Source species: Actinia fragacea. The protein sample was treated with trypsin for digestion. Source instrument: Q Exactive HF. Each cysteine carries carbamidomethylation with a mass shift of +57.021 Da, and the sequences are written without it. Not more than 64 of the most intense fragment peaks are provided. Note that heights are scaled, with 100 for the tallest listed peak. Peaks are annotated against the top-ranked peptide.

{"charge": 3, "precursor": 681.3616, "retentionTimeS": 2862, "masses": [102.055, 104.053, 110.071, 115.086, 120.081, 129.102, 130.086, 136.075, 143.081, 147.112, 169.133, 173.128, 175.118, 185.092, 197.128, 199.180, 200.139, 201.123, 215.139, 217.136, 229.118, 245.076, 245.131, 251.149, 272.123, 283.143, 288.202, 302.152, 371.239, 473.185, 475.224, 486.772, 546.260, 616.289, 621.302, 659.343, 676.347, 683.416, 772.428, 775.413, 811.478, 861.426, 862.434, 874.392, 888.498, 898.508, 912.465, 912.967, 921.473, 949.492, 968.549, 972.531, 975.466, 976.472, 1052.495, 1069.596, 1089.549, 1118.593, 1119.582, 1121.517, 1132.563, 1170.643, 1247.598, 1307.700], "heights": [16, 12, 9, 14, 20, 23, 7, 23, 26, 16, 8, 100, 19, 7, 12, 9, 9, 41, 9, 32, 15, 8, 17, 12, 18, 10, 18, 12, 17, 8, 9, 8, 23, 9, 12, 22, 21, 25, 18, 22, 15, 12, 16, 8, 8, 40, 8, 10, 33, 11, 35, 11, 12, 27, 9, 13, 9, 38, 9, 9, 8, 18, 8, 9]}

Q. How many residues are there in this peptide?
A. A total of 19 residues.

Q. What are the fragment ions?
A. y1 +R 175.118; y4 +NGE 475.224; y5 +A 546.260; y6 +L 659.343; y7 +L 772.428; y9 +PV 968.549; y10 +T 1069.596; y11 +T 1170.643; y12 +H 1307.700; y17²⁺ 921.473; b2 +SI 201.123; y16-NH3²⁺ 862.434; y17-H2O²⁺ 912.465; y17-NH3²⁺ 912.967; b15-H2O²⁺ 775.413; a2 173.128; immonium E 102.055; immonium H 110.071; immonium F 120.081

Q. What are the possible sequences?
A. SITGFQTHTTPVLLANGER
Probability: 99%
Probable second peptide in the scan: LDEDLVTEEGLK, 2+, precursor 680.84. Ions: y1 147.112; b2 229.118; b4 473.185; y6 676.347; y8 888.498; y10 1132.563; y11 1247.598